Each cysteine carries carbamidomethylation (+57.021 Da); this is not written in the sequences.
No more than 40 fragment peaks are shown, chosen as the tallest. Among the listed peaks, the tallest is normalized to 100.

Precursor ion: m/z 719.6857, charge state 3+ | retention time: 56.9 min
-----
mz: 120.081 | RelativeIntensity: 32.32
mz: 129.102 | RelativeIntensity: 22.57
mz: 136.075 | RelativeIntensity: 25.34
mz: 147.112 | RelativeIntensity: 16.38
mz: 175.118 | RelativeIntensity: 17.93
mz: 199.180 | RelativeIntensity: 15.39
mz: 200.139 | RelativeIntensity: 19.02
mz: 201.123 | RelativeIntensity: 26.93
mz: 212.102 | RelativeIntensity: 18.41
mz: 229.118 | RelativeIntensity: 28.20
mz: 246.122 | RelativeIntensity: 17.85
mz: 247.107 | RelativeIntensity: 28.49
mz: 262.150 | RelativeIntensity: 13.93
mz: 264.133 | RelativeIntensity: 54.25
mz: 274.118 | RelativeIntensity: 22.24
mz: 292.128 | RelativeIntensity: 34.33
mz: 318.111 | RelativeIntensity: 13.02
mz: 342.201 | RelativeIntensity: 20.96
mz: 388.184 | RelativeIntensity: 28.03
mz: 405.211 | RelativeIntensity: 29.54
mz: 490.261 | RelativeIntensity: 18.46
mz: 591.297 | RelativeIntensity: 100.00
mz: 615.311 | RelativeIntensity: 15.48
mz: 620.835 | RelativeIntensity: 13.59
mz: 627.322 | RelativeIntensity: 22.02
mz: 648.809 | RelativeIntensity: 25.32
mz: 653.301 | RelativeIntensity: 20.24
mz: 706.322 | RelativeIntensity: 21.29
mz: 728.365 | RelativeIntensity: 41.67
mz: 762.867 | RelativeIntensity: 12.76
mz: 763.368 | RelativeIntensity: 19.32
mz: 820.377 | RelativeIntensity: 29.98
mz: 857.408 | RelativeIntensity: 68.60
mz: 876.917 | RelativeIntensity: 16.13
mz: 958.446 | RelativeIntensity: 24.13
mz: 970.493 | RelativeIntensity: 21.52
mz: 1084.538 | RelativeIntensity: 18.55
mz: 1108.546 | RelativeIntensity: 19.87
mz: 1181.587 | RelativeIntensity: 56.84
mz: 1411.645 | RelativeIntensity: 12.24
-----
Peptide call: QYLLDLDDPNIETHEVSR
Certainty: 0.99
Source protein: Myosin-9-like (LOC116295300, A0A6P8I228)
Position in protein: 12-29
Observed mass: 2156.035 Da
Fragment matches: 136.075: imm. Y, 175.118: y1, 201.123: internal LD-28, 212.102: internal PN, 229.118: internal LD, 262.150: y2, 264.133: a2, 274.118: b2-18, 292.128: b2, 342.201: internal LLD, 388.184: b3-17, 405.211: b3, 490.261: y4, 591.297: y10^2, 615.311: b5-18, 627.322: y5, 648.809: y11^2, 706.322: y12^2, 728.365: y6, 762.867: y13^2, 763.368: y13^2+i, 820.377: y14^2, 857.408: y7, 876.917: y15^2, 958.446: b8-18, 970.493: y8, 1084.538: y9, 1181.587: y10, 1411.645: y12

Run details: The material is from Actinia fragacea. Peptides were generated by digestion with trypsin. For these measurements the instrument was Q Exactive HF.